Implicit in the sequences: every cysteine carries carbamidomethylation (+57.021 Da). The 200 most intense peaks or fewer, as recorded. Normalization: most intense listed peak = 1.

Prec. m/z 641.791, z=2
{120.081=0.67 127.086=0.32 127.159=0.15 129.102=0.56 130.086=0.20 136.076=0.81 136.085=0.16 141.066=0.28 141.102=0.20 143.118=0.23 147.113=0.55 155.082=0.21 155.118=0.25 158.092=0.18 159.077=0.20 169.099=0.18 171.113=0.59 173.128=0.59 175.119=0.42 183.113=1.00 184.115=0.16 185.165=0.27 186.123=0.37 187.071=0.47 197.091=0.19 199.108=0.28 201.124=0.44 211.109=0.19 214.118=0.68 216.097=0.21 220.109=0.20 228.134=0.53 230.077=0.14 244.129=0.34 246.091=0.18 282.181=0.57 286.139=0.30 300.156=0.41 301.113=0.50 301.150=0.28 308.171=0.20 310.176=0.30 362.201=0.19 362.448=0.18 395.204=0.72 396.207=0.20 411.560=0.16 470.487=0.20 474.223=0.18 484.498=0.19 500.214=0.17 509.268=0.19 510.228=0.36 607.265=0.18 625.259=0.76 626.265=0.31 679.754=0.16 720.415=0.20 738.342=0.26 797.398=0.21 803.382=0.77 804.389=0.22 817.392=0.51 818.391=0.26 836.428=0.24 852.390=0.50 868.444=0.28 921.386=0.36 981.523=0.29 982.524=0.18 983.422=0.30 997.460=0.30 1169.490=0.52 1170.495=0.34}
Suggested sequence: IGEMNIDDYGR
Reliability: 0.99
Calculated monoisotopic mass: 1281.5660 Da
Intensity explained: 28%
Bonds covered: 9 of 10
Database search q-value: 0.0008
Observed mass: 1281.567 Da
Annotation: immonium Y (136.076); a2 (143.118); y1-NH3 (158.092); b2 (171.113); y1 (175.119); b3 (300.156); y3 (395.204); y3 13C (396.207); y4 (510.228); y5 (625.259); y5 13C (626.265); y6 (738.342); y7 (852.390); y8 (983.422); y10 (1169.490); y10 13C (1170.495)

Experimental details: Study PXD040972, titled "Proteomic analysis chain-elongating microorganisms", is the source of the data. Recorded for this sample: organism: Clostridium kluyveri-dominated enrichment culture; material: cell pellet; medium: mineral medium. Protease for the digest: trypsin. Run on Q Exactive, fragmented with HCD.